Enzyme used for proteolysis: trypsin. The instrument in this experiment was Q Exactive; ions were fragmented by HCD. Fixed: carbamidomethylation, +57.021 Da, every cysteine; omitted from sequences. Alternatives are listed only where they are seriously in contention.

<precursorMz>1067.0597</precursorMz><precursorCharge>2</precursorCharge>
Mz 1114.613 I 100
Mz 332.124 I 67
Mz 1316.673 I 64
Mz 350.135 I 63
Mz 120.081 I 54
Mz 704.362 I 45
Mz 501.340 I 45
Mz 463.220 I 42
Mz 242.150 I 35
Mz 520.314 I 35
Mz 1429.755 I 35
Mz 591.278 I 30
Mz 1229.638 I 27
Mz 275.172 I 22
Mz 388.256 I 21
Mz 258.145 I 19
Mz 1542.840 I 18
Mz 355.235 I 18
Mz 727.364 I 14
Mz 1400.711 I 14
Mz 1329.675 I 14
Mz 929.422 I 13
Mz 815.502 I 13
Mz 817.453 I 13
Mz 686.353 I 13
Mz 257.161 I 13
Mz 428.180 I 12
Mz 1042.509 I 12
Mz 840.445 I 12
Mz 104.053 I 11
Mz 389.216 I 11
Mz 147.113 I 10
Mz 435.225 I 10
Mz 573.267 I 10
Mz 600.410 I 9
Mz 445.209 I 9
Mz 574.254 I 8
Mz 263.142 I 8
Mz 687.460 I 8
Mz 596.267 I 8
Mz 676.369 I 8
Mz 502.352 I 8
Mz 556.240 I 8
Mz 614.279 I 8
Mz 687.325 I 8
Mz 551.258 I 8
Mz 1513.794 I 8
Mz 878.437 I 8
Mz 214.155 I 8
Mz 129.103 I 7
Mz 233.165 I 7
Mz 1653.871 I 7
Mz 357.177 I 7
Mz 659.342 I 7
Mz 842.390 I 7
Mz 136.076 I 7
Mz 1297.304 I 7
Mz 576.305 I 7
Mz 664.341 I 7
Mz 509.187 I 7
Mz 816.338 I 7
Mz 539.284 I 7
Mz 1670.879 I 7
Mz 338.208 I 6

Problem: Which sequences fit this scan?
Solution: DSFIQLLSDPSDQSVLIQK - 99%

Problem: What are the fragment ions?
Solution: 120.081 immonium F, 129.103 y1-H2O, 147.113 y1, 214.155 internal IQ-CO, 242.150 internal IQ, 257.161 y2-H2O, 258.145 y2-NH3, 275.172 y2, 332.124 b3-H2O, 350.135 b3, 355.235 internal IQL, 388.256 y3, 389.216 internal FIQ, 428.180 internal PSDQ, 435.225 a4, 445.209 b4-H2O, 463.220 b4, 501.340 y4, 573.267 b5-H2O, 574.254 b5-NH3, 591.278 b5, 600.410 y5, 614.279 internal PSDQSV, 676.369 a6, 686.353 b6-H2O, 704.362 b6, 815.502 y7, 817.453 b7, 1114.613 y10, 1229.638 y11, 1316.673 y12, 1429.755 y13, 1542.840 y14, 1653.871 y15-NH3
Likely also present: YSEELLAYQEEFLPYIK, 2+, precursor 1068.04. Ions: 509.187 b4, 520.314 y4, 1329.675 y10, 1400.711 y11, 1513.794 y12